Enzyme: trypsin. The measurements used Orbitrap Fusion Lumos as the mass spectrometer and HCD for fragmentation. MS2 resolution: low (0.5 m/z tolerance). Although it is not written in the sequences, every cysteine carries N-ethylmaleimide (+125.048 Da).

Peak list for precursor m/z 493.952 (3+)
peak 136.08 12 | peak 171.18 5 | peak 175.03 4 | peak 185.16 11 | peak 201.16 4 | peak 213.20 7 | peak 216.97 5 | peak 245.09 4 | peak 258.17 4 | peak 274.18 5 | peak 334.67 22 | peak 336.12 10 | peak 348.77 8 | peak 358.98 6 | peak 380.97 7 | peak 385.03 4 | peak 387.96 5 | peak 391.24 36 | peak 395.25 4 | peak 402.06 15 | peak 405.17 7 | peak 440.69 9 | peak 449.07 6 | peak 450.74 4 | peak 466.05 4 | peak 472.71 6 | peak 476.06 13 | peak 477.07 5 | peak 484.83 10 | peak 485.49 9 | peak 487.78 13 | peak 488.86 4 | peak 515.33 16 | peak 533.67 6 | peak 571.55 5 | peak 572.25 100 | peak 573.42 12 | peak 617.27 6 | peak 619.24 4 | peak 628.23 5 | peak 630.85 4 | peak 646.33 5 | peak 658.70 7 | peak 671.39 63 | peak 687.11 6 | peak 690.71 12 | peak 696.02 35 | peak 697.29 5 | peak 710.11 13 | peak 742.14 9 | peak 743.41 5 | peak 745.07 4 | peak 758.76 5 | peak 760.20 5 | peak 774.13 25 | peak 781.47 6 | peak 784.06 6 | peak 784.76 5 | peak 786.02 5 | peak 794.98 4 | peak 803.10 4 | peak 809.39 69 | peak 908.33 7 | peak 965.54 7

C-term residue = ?
Arginine, R.

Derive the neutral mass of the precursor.
From (m/z − 1.00728) × 3 we get 1478.834 Da.

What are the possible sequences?
VNRYYIVGLQVR (prob. 99%)

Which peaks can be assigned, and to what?
136.08 imm. Y
175.03 y1
274.18 y2
336.12 y6(2+)
402.06 y3
405.17 b6(2+)
515.33 y4
572.25 y5
573.42 y5 isotope
671.39 y6
690.71 y11(2+)
696.02 b5
809.39 b6
908.33 b7
965.54 b8

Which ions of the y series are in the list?
y1, y2, y3, y4, y5, y6 and y11.

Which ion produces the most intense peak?
m/z 572.25 is y5: the last 5 residues (GLQVR), charge 1+.